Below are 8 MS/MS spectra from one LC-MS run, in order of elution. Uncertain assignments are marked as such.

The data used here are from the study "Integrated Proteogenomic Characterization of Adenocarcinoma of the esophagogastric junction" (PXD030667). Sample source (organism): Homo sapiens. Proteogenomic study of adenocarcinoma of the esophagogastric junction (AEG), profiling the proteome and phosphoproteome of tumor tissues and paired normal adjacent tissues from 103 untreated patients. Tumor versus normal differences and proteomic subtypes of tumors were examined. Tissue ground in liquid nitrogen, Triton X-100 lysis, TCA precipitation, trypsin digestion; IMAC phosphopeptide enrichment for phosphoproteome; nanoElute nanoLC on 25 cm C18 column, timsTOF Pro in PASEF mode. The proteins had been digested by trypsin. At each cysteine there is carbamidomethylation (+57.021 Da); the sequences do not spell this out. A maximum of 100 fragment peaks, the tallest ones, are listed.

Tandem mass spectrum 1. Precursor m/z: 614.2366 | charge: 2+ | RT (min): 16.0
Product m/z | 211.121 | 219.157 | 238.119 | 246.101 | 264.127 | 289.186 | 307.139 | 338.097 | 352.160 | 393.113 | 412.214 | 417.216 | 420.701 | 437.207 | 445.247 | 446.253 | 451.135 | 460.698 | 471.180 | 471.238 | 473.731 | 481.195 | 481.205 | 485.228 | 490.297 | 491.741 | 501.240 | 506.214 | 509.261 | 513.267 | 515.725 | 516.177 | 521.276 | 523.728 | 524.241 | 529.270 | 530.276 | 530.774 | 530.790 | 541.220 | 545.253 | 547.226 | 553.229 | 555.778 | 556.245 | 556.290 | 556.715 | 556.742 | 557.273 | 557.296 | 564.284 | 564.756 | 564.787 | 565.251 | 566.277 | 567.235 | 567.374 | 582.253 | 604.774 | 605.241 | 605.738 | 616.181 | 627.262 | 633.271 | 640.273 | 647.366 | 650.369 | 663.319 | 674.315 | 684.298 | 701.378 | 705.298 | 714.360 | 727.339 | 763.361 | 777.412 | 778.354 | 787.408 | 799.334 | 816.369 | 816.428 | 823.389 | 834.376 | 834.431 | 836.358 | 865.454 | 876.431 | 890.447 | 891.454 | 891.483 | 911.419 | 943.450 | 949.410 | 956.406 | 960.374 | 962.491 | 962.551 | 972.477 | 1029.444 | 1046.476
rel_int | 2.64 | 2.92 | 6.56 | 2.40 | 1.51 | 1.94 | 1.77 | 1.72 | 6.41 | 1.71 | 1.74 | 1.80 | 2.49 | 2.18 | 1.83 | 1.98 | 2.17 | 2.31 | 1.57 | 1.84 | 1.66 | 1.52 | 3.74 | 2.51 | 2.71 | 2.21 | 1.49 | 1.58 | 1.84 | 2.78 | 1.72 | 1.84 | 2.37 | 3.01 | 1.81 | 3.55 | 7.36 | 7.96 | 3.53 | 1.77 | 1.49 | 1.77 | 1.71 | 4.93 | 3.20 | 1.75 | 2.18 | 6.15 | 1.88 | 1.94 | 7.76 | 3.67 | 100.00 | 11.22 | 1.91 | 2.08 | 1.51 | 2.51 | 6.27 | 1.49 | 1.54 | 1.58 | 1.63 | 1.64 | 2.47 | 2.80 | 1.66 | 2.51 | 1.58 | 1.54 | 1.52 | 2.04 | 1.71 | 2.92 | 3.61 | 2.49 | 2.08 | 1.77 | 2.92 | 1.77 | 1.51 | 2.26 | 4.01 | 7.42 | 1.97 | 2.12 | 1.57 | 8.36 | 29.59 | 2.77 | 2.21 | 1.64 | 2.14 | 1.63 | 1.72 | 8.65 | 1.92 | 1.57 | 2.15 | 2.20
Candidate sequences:
- T(+79.97)PDGNLDQCK - 90%
Calculated monoisotopic mass: 1226.4639 Da
Precursor mass error: -4.3 ppm
Backbone bonds with an ion: 5 of 9
Organism: Homo sapiens
Fragment ions: {"307.139": "y2", "523.728": "y9^2+", "565.251": "p-H3PO4^2+", "605.241": "p-H2O^2+", "605.738": "p-H2O^2+ 13C", "663.319": "y5", "816.369": "y7-H2O", "834.376": "y7", "949.410": "y8", "1029.444": "y9-NH3", "1046.476": "y9"}

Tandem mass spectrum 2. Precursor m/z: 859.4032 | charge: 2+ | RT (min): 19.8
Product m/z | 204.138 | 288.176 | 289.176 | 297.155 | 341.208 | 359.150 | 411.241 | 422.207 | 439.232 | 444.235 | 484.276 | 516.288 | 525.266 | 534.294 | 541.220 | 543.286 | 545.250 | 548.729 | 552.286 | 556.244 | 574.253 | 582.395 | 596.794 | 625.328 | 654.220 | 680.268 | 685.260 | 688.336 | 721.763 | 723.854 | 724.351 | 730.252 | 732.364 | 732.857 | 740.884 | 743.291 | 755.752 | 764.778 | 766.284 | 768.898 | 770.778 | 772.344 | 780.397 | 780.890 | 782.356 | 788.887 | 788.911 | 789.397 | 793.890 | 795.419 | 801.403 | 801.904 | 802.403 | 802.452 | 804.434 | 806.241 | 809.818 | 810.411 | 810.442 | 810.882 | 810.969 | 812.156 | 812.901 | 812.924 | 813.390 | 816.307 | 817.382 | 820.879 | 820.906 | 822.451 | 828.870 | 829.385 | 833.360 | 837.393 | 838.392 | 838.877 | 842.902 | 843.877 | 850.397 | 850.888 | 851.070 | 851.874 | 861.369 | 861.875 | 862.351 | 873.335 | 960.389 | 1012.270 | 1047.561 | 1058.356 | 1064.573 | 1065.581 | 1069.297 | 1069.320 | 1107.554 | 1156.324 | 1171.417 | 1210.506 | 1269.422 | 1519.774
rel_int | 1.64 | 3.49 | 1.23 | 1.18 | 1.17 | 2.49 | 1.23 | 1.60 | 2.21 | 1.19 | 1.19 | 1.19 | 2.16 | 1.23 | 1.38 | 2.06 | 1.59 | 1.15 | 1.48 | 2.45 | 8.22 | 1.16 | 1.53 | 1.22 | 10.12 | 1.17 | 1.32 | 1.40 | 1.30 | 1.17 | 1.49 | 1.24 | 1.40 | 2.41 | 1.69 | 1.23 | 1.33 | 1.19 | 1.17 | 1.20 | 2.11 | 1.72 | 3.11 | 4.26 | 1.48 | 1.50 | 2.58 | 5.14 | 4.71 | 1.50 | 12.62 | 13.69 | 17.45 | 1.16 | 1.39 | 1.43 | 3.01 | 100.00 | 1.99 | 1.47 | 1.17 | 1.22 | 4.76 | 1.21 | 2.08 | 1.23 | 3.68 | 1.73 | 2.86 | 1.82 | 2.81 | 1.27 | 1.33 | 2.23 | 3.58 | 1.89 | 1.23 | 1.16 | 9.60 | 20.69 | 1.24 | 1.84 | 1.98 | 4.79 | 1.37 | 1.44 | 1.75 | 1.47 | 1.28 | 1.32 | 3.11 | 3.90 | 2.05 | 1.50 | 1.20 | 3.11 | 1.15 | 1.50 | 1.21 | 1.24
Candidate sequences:
- RNS(+79.97)TDSRPVSVTYR - 55%
- RNST(+79.97)DSRPVSVTYR - 30%
The doubt is over which residue is modified.
Organism: Homo sapiens
Fragment ions, assuming the first: {"439.232": "y3", "484.276": "internal-PVSVT", "556.244": "b5-H3PO4", "625.328": "y5", "654.220": "b5", "732.364": "y13-H3PO4^2+", "772.344": "b13^2+", "810.411": "p-H3PO4^2+", "850.397": "p-H2O^2+", "850.888": "p-NH3^2+", "1047.561": "y9-NH3", "1064.573": "y9", "1065.581": "y9 13C"}

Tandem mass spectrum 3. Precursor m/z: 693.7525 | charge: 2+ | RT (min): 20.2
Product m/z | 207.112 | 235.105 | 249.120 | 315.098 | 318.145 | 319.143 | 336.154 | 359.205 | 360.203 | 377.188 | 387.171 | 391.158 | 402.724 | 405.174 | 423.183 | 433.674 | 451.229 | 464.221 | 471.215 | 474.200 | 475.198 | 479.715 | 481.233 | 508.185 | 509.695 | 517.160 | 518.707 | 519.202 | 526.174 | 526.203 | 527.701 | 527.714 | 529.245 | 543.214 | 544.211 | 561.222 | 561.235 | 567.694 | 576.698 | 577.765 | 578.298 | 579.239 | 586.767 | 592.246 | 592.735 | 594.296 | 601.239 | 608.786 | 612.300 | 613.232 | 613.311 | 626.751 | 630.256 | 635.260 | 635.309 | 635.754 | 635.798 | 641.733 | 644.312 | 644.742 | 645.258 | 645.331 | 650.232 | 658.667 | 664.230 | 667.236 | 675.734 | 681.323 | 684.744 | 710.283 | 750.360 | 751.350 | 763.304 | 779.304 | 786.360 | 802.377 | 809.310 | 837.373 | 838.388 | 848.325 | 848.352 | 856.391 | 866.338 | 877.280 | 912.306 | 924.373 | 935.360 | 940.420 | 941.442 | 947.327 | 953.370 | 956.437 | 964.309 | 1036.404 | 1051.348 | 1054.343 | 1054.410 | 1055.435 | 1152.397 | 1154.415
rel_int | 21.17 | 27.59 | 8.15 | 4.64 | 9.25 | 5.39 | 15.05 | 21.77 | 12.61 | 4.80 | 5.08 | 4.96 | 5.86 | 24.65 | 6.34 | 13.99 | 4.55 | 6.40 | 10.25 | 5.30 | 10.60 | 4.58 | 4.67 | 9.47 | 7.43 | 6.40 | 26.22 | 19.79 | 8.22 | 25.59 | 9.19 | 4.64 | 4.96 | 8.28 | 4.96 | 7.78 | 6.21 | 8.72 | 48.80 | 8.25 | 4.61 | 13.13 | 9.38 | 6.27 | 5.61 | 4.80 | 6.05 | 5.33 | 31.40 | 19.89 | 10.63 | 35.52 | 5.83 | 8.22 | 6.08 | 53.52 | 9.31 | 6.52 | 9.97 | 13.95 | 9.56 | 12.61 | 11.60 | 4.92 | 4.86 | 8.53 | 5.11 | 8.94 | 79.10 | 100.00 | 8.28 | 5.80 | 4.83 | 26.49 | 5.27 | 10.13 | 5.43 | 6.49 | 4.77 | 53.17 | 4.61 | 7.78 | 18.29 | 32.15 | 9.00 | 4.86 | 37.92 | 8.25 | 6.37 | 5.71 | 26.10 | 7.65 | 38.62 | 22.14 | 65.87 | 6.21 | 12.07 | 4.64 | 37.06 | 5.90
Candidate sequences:
- SFTSSS(+79.97)PSS(+79.97)PSR - 85%
- SFTSSS(+79.97)PSSPS(+79.97)R - 5%
The doubt is over which residue is modified.
Calculated monoisotopic mass: 1385.4902 Da
Precursor mass error: +0.2 ppm
Backbone bonds with an ion: 9 of 11
Organism: Homo sapiens
Fragment ions, assuming the first: {"207.112": "a2", "235.105": "b2", "249.120": "internal-FT", "318.145": "b3-H2O", "336.154": "b3", "359.205": "y3", "405.174": "b4-H2O", "423.183": "b4", "433.674": "y8-H3PO4^2+", "508.185": "y4-H2O", "526.174": "y9^2+", "526.203": "y4", "527.714": "y10-H3PO4^2+", "567.694": "y10-H2O^2+", "576.698": "y10^2+", "579.239": "b6-H3PO4", "601.239": "y11-H3PO4^2+", "612.300": "y6-H3PO4", "613.232": "y5", "650.232": "y11^2+", "684.744": "p-H2O^2+", "710.283": "y6", "779.304": "y7-H3PO4", "866.338": "y8-H3PO4", "877.280": "y7", "953.370": "y9-H3PO4", "964.309": "y8", "1051.348": "y9", "1054.410": "y10-H3PO4", "1152.397": "y10"}

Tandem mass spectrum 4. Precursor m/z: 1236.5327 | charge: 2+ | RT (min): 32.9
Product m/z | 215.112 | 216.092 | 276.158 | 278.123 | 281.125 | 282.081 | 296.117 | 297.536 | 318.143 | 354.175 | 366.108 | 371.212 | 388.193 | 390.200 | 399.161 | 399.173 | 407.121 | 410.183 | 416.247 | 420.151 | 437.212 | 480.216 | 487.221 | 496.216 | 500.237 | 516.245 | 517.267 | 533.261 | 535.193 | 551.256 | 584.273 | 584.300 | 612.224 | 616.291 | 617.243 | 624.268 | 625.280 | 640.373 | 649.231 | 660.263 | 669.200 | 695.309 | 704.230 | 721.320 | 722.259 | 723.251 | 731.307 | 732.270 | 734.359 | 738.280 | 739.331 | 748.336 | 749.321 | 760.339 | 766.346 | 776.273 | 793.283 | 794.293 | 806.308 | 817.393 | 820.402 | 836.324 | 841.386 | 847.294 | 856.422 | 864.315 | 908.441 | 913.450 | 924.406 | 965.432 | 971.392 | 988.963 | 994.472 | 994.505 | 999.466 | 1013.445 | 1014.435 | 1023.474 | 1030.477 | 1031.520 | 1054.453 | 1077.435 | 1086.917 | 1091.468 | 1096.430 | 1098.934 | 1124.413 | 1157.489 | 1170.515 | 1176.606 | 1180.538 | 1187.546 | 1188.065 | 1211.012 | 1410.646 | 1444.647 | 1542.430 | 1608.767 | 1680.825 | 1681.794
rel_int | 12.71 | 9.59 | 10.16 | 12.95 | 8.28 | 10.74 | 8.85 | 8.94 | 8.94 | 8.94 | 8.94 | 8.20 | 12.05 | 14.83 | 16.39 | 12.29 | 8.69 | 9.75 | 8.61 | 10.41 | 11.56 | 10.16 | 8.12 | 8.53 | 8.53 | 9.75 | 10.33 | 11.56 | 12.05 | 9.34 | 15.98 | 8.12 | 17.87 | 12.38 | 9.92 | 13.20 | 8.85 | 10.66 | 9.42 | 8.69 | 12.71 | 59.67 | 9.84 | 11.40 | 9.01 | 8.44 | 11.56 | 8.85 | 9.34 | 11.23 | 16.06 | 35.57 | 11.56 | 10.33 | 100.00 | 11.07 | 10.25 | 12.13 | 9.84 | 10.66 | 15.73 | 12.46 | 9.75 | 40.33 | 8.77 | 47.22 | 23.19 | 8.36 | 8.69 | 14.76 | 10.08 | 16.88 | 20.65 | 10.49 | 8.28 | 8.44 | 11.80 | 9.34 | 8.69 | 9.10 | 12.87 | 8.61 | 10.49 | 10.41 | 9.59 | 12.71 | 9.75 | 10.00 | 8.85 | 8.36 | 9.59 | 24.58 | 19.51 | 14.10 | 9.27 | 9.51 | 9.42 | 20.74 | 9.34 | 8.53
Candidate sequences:
- S(+79.97)QNSPQAAPTSSLESSSSIEQEK - 85%
- SQNS(+79.97)PQAAPTSSLESSSSIEQEK - 5%
The doubt is over which residue is modified.
Calculated monoisotopic mass: 2471.0701 Da
Precursor mass error: -7.8 ppm
Backbone bonds with an ion: 8 of 22
Organism: Homo sapiens
Fragment ions, assuming the first: {"276.158": "y2", "399.161": "b4-H3PO4", "496.216": "b5-H3PO4", "500.237": "internal-IEQE", "533.261": "y4", "624.268": "b6-H3PO4", "695.309": "b7-H3PO4", "704.230": "b6-H2O", "722.259": "b6", "766.346": "b8-H3PO4", "776.273": "b7-NH3", "793.283": "b7", "820.402": "y7", "847.294": "b8-NH3", "864.315": "b8", "994.472": "y9", "1023.474": "y20-NH3^2+", "1187.546": "p-H3PO4^2+", "1410.646": "y13", "1608.767": "y15"}

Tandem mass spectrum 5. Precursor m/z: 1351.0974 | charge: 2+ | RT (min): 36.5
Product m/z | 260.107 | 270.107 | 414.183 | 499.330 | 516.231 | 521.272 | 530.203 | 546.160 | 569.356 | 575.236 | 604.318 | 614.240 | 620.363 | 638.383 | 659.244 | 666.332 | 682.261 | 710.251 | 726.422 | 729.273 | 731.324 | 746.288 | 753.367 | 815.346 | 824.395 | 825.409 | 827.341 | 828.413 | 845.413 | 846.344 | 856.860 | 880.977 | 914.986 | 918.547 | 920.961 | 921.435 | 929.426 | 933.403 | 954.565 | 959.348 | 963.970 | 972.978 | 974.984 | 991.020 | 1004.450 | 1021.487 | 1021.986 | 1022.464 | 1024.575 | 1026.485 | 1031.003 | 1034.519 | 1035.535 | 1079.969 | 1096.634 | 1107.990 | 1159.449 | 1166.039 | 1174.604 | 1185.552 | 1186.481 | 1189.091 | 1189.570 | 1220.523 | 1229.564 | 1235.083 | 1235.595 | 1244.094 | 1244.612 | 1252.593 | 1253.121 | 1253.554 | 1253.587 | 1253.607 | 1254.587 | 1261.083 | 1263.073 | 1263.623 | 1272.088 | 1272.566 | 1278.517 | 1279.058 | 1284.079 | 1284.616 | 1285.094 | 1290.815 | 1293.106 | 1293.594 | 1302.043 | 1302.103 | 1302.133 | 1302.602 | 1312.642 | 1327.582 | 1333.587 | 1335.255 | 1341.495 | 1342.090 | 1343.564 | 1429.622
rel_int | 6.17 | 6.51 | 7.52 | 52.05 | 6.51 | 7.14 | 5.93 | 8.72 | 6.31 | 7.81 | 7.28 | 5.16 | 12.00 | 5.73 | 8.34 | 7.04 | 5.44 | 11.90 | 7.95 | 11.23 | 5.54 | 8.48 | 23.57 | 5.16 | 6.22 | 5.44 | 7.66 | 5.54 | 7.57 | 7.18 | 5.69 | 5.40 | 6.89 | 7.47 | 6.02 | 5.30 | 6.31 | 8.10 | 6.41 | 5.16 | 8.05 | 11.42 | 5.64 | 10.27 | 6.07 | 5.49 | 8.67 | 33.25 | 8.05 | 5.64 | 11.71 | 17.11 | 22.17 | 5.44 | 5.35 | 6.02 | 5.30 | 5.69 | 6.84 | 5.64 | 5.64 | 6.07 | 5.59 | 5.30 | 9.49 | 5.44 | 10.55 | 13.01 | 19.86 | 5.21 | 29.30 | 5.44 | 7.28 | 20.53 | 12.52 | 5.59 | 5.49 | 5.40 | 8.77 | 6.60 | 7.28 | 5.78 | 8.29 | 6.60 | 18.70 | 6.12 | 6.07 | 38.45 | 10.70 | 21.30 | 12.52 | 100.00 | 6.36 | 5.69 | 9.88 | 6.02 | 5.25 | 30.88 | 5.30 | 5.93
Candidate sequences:
- EDALDDSVSSSSVHAS(+79.97)PLASS(+79.97)PVRK - 85%
Calculated monoisotopic mass: 2700.1681 Da
Precursor mass error: +4.5 ppm
Backbone bonds with an ion: 7 of 24
Fragment ions: {"499.330": "y4", "659.244": "b6", "666.332": "y5", "726.422": "y7-H3PO4", "746.288": "b7", "753.367": "y6", "824.395": "y7", "827.341": "b8-H2O", "972.978": "y19-H3PO4^2+", "1021.986": "y19^2+", "1174.604": "y11-H3PO4", "1220.523": "y23-NH3^2+", "1254.587": "y11-H2O", "1272.566": "y11", "1302.103": "p-H3PO4^2+", "1342.090": "p-H2O^2+", "1429.622": "b14"}

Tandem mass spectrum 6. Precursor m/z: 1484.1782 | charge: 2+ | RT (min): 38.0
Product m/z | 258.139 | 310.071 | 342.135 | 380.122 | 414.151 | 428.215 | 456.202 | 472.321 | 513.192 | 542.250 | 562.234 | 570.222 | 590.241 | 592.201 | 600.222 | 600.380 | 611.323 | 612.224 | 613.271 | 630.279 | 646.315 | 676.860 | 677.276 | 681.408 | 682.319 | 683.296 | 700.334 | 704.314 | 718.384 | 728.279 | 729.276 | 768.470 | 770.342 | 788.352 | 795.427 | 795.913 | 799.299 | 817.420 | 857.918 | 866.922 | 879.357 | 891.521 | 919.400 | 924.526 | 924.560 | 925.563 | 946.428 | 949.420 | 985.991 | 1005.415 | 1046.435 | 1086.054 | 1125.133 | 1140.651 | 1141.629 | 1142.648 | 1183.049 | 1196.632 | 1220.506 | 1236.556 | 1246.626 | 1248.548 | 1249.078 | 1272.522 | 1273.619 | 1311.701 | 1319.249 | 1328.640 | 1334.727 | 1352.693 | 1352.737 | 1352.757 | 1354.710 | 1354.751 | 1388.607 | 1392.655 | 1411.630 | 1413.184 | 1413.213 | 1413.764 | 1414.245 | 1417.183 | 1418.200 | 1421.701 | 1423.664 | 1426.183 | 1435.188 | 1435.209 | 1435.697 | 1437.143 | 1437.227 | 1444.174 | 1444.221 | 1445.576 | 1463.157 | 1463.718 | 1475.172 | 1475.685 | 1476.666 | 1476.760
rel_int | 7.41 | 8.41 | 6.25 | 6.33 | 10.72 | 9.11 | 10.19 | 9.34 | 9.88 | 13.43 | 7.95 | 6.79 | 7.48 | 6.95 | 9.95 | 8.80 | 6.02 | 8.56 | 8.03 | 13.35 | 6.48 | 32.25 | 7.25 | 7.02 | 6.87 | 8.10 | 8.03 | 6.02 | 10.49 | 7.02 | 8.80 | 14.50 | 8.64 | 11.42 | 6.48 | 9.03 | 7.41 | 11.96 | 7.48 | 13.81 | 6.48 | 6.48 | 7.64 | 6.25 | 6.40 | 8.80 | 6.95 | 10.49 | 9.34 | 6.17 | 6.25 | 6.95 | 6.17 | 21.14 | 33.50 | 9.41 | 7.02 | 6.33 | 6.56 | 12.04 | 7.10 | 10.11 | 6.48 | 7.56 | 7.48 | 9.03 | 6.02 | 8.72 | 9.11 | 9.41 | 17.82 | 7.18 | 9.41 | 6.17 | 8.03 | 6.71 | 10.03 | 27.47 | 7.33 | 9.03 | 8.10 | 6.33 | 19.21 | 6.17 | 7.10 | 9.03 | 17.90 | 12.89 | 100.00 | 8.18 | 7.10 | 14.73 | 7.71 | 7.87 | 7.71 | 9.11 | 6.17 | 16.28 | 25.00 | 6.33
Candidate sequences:
- TNSGISSASGGSTEPTT(+79.97)PDSERPAQALLR - 85%
Calculated monoisotopic mass: 2966.3619 Da
Precursor mass error: -6.7 ppm
Backbone bonds with an ion: 8 of 28
Organism: Homo sapiens
Fragment ions: {"342.135": "b4-H2O", "380.122": "internal-PTT(+79.97)", "456.202": "b5-NH3", "472.321": "y4", "542.250": "b6-H2O", "592.201": "internal-PTT(+79.97)PD", "600.380": "y5", "630.279": "b7-NH3", "700.334": "b8-H2O", "768.470": "y7", "788.352": "b9-NH3", "857.918": "y15-NH3^2+", "919.400": "b11", "924.560": "y8", "1140.651": "y10", "1236.556": "b14", "1248.548": "b25^2+", "1334.727": "y12-H2O", "1352.737": "y12", "1388.607": "b28-NH3^2+", "1435.209": "p-H3PO4^2+", "1475.172": "p-H2O^2+", "1475.685": "p-NH3^2+"}

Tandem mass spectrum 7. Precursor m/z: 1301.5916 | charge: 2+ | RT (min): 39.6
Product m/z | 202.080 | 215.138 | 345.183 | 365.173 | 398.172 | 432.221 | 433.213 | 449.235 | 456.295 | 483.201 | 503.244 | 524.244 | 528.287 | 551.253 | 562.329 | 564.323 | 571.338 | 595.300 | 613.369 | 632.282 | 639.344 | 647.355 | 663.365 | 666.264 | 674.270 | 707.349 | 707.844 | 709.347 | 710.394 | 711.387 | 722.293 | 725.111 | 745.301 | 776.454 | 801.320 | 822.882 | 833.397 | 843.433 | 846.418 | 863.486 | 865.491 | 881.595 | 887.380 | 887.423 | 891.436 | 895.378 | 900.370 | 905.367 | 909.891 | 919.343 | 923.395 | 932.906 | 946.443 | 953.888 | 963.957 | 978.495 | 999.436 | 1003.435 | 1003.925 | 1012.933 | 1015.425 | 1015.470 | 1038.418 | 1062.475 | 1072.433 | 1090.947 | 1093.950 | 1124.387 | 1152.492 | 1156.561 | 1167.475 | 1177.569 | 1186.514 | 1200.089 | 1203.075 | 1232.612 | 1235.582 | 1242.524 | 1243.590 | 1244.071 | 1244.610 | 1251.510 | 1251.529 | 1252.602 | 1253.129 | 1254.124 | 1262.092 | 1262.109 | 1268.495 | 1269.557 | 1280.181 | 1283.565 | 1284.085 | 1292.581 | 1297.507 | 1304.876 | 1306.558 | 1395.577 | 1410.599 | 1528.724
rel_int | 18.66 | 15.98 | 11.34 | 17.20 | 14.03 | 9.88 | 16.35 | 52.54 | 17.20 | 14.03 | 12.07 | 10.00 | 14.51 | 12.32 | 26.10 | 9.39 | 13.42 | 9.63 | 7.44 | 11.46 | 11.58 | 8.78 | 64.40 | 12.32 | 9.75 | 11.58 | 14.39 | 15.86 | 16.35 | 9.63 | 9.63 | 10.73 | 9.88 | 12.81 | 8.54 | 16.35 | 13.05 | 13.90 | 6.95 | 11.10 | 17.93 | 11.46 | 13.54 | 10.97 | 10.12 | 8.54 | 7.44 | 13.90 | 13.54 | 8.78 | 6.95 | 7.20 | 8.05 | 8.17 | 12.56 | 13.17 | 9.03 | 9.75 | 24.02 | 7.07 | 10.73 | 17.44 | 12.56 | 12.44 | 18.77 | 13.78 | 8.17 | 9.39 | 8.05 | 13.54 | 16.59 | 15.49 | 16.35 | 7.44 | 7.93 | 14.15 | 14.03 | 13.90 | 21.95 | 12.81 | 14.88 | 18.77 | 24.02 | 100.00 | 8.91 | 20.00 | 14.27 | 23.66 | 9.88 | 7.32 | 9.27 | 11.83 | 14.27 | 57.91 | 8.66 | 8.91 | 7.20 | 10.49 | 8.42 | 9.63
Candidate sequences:
- VLSRNS(+79.97)ADDEELTNDSLTLSQSK - 65%
- VLS(+79.97)RNSADDEELTNDSLTLSQSK - 30%
The doubt is over which residue is modified.
Organism: Homo sapiens
Fragment ions, assuming the first: {"345.183": "y3-NH3", "449.235": "y4", "456.295": "b4", "562.329": "y5", "663.365": "y6", "710.394": "b7-H3PO4", "776.454": "y7", "863.486": "y8", "905.367": "b16-NH3^2+", "923.395": "b8", "978.495": "y9", "1038.418": "b9", "1167.475": "b10", "1186.514": "y21-H2O^2+", "1203.075": "y22-H3PO4^2+", "1252.602": "p-H3PO4^2+", "1292.581": "p-H2O^2+"}

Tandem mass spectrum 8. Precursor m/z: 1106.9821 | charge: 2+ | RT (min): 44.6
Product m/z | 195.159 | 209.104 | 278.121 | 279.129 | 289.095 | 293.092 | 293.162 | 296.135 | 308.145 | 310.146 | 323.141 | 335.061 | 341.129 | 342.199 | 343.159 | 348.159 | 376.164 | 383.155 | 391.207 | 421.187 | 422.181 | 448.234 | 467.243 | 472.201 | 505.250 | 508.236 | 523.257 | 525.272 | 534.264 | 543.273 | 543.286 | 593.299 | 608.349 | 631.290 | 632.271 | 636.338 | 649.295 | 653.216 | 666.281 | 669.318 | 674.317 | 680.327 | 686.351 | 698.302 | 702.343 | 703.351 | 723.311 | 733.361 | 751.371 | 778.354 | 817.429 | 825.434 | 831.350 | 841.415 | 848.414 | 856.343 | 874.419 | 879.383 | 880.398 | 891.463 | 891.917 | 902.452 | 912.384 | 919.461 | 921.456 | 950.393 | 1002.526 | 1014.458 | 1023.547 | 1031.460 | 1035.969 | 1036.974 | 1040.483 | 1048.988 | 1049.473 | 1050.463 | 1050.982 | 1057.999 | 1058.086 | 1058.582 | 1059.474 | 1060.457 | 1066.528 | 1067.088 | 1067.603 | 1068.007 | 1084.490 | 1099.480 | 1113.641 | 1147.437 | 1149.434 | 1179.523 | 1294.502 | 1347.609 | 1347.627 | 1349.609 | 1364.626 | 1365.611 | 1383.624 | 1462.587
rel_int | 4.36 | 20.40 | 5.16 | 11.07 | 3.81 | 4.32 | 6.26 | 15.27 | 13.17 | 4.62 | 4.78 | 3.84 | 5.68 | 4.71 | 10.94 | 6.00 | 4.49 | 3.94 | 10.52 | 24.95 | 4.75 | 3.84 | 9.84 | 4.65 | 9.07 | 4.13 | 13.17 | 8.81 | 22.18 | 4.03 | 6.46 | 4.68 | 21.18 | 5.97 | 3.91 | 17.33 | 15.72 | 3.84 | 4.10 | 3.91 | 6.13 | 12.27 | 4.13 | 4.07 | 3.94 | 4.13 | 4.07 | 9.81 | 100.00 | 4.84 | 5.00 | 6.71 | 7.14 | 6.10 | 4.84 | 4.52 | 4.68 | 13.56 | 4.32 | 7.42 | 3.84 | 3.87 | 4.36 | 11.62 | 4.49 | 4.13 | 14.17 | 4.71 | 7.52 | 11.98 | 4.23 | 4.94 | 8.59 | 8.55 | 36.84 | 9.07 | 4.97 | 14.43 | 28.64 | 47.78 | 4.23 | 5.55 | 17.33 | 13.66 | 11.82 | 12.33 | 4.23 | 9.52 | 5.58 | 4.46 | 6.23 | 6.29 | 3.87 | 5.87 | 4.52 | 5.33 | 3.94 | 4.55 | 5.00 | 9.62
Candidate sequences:
- AHSLGGLDPAFTS(+79.97)TEDLNCK - 85%
- AHSLGGLDPAFT(+79.97)STEDLNCK - 15%
The doubt is over which residue is modified.
Calculated monoisotopic mass: 2211.9508 Da
Precursor mass error: -0.5 ppm
Backbone bonds with an ion: 13 of 19
Organism: Homo sapiens
Fragment ions, assuming the first: {"209.104": "b2", "278.121": "b3-H2O", "296.135": "b3", "343.159": "internal-DLN", "391.207": "b4-H2O", "421.187": "y3", "448.234": "b5-H2O", "472.201": "internal-EDLN", "505.250": "b6-H2O", "523.257": "b6", "534.264": "y4", "608.349": "a7", "631.290": "y5-H2O", "632.271": "y5-NH3", "636.338": "b7", "649.295": "y5", "669.318": "b14-H3PO4^2+", "733.361": "b8-H2O", "751.371": "b8", "778.354": "y6", "831.350": "b16-H2O^2+", "848.414": "b9", "879.383": "y7", "891.463": "a10", "919.461": "b10", "1049.473": "y9-H3PO4", "1057.999": "p-H3PO4^2+", "1066.528": "b11", "1147.437": "y9", "1294.502": "y10", "1364.626": "y12-H3PO4", "1462.587": "y12"}